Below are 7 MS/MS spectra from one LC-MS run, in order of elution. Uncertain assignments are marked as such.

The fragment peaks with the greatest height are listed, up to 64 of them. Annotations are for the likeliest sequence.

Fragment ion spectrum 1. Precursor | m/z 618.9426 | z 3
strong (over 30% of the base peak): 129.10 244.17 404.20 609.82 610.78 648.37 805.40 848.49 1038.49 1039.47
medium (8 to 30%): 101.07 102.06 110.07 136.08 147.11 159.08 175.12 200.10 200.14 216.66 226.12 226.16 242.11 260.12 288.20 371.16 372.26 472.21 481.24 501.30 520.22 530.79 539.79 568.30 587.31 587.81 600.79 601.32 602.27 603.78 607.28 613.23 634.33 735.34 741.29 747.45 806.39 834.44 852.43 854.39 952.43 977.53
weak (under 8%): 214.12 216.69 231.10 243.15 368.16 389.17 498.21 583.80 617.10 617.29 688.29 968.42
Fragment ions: [(805.40, "y6"), (1039.47, "y8"), (175.12, "y1"), (102.06, "imm E"), (226.12, "b2-NH3"), (288.20, "y2"), (101.07, "imm Q"), (634.33, "y4"), (952.43, "y7"), (688.29, "b6"), (243.15, "b2")]
Peptide call: NKSNEDQSM(ox)GNW(diox)QIR [toss-up, 40%]
Precursor neutral mass: 1853.806 Da

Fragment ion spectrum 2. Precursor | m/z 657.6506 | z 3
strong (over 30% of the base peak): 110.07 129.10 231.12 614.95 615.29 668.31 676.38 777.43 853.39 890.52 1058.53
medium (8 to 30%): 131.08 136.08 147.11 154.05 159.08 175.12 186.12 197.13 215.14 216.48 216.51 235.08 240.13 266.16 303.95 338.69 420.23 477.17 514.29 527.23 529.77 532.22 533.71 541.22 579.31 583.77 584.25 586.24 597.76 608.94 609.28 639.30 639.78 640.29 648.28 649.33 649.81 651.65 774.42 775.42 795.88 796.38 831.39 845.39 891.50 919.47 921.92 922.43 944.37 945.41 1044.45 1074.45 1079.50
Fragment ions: [(676.38, "y6"), (110.07, "imm H"), (777.43, "y7"), (615.29, "y16 3+ iso1"), (853.39, "y15 2+"), (614.95, "y16 3+"), (890.52, "y8"), (175.12, "y1"), (541.22, "b9 2+"), (597.76, "b10 2+"), (648.28, "b11 2+"), (266.16, "b2"), (922.43, "y16 2+ iso1"), (136.08, "imm Y"), (651.65, "prec-H2O 3+"), (532.22, "b9-H2O 2+"), (338.69, "y6 2+"), (639.78, "b11-NH3 2+"), (921.92, "y16 2+"), (795.88, "y14 2+"), (944.37, "b8"), (514.29, "y9 2+")]
Peptide call: KHN(deam)NC(cam)MASHLTPAVYAR [likely, 65%]; or KHNN(deam)C(cam)MASHLTPAVYAR [long shot, 30%]
The site of the modification is ambiguous.
Species: Mus musculus | Precursor neutral mass: 1969.930 Da

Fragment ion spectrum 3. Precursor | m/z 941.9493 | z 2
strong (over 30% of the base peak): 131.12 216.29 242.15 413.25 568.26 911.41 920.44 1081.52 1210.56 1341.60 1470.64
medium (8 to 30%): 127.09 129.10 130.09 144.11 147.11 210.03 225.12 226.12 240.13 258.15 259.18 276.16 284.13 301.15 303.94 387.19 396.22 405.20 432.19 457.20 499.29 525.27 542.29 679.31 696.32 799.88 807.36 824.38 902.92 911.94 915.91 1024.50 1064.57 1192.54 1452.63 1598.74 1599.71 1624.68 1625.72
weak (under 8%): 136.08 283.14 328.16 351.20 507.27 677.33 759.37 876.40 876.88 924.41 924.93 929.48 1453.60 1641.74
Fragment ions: [(1081.52, "y9"), (911.41, "y7"), (242.15, "b2"), (1341.60, "y11"), (1210.56, "y10"), (413.25, "b3"), (568.26, "y4"), (1470.64, "y12"), (276.16, "y2"), (405.20, "y3"), (696.32, "y5"), (129.10, "y1-H2O"), (225.12, "b2-NH3"), (824.38, "y6"), (542.29, "b4"), (147.11, "y1"), (1024.50, "y8"), (258.15, "y2-H2O"), (396.22, "b3-NH3"), (387.19, "y3-H2O"), (301.15, "int. K(carb)E"), (525.27, "b4-NH3"), (130.09, "y1-NH3"), (807.36, "y6-NH3"), (432.19, "int. K(carb)EM"), (1452.63, "y12-H2O"), (1192.54, "y10-H2O"), (1641.74, "y13"), (876.40, "y14-H2O 2+"), (136.08, "imm Y"), (283.14, "int. K(carb)E-H2O")]
Peptide call: LQK(carb)EMEGLSQQYEEK [very likely, 90%]
Species: Mus musculus | Precursor neutral mass: 1881.884 Da

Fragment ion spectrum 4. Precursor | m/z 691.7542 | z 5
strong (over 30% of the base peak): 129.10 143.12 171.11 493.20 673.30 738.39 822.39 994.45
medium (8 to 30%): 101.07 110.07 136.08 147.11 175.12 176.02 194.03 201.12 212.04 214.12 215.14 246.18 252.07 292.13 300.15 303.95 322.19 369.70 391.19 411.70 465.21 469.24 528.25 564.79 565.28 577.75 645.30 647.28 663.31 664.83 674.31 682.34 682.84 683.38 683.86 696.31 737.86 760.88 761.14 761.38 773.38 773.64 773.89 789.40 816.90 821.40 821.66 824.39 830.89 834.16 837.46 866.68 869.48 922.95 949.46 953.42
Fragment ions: [(738.39, "y6"), (143.12, "a2"), (171.11, "b2"), (136.08, "imm Y"), (369.70, "y6 2+"), (110.07, "imm H"), (300.15, "b3"), (101.07, "imm Q"), (837.46, "y7"), (175.12, "y1"), (528.25, "y4"), (564.79, "y9 2+"), (391.19, "y3")]
Peptide call: GIELAVRPHSAPEYKDETMTVYQVPIHSER picked at isotope +2 [very likely, 90%]
Species: Mus musculus | Precursor neutral mass: 3453.735 Da (M+2 peak)

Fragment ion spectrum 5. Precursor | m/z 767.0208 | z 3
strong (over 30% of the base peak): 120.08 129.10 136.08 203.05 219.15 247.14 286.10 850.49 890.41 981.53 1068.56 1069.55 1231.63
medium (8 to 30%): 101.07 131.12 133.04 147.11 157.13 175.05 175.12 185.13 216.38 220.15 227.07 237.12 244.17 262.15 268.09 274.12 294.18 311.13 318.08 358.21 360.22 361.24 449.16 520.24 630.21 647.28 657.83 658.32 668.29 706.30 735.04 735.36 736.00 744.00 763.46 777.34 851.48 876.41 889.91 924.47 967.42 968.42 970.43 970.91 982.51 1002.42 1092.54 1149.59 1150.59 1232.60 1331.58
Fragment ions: [(890.41, "y15 2+"), (247.14, "b2"), (219.15, "a2"), (120.08, "imm F"), (129.10, "y1-H2O"), (1150.59, "y10 iso1"), (777.34, "y13 2+"), (147.11, "y1"), (244.17, "y2"), (1149.59, "y10"), (358.21, "y3"), (970.43, "y16 2+"), (647.28, "y16 3+"), (360.22, "b3"), (133.04, "imm C(cam)"), (220.15, "a2 iso1")]
Peptide call: FVLC(cam)PEC(cam)EN(deam)PETDLHVNPK [toss-up, 45%]; or FVLC(cam)PEC(cam)ENPETDLHVN(deam)PK [long shot, 5%]
The site of the modification is ambiguous.
Precursor neutral mass: 2298.041 Da

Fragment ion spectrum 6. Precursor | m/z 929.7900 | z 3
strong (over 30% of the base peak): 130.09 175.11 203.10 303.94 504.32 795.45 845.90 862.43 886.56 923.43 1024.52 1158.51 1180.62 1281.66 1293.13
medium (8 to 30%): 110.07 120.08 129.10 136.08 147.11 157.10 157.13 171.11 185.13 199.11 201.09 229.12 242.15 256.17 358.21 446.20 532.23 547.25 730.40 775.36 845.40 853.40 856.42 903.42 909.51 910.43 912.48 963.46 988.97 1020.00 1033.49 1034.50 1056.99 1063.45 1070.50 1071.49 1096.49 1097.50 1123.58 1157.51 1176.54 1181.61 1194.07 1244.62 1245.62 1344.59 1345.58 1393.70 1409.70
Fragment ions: [(504.32, "y4"), (862.43, "b8"), (130.09, "y1-NH3"), (175.11, "a2"), (1281.66, "y12"), (795.45, "y7"), (203.10, "b2"), (1180.62, "y11"), (1024.52, "y9"), (1293.13, "y23 2+"), (446.20, "int. PTGW(kyn)"), (242.15, "int. IQ"), (909.51, "y8"), (199.11, "int. TP"), (157.10, "int. GV"), (129.10, "y1-H2O"), (110.07, "imm H"), (171.11, "int. TP-CO"), (147.11, "y1"), (1194.07, "y21 2+"), (963.46, "y17 2+"), (1020.00, "y18 2+"), (547.25, "int. PTGW(kyn)T"), (1244.62, "y22 2+"), (229.12, "int. LD"), (1409.70, "y13"), (120.08, "imm F"), (1123.58, "y10"), (358.21, "int. PFI")]
Peptide call: TTPTGW(kyn)TLDQC(cam)IQTGVDNPGHPFIK [very likely, 85%]
Species: Mus musculus | Precursor neutral mass: 2786.348 Da

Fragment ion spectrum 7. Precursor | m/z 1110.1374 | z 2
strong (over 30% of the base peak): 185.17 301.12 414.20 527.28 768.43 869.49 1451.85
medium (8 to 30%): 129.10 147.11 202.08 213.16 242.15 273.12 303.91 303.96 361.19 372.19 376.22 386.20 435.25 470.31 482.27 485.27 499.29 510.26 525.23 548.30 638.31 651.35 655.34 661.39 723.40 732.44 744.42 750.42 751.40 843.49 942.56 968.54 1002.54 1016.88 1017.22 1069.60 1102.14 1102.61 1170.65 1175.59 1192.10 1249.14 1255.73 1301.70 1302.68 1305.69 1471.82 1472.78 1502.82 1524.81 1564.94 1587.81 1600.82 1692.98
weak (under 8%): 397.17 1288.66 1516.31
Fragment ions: [(1451.85, "y14"), (414.20, "b4"), (768.43, "b7"), (527.28, "b5"), (185.17, "int. IV-CO"), (301.12, "b3"), (655.34, "b6"), (213.16, "int. IV"), (638.31, "b6-NH3"), (273.12, "a3"), (744.42, "y7"), (386.20, "a4"), (1564.94, "y15"), (750.42, "b7-H2O"), (499.29, "a5"), (751.40, "b7-NH3"), (1255.73, "y12"), (1692.98, "y16"), (843.49, "y8"), (147.11, "y1"), (510.26, "b5-NH3"), (942.56, "y9"), (129.10, "y1-H2O"), (242.15, "int. QL"), (397.17, "b4-NH3")]
Peptide call: N(deam)GQLIQLPVAEIVVGDIAQIK [very likely, 85%]; or NGQ(deam)LIQLPVAEIVVGDIAQIK [long shot, 10%]
The site of the modification is ambiguous.
Species: Mus musculus | Precursor neutral mass: 2218.260 Da

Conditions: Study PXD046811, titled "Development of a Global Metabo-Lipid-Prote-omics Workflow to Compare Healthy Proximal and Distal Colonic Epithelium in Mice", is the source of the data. Sampled organism(s): Mus musculus. Experimental condition: genotype: wild type; health: healthy. Digestion: trypsin. Setup: Q Exactive HF-X, HCD.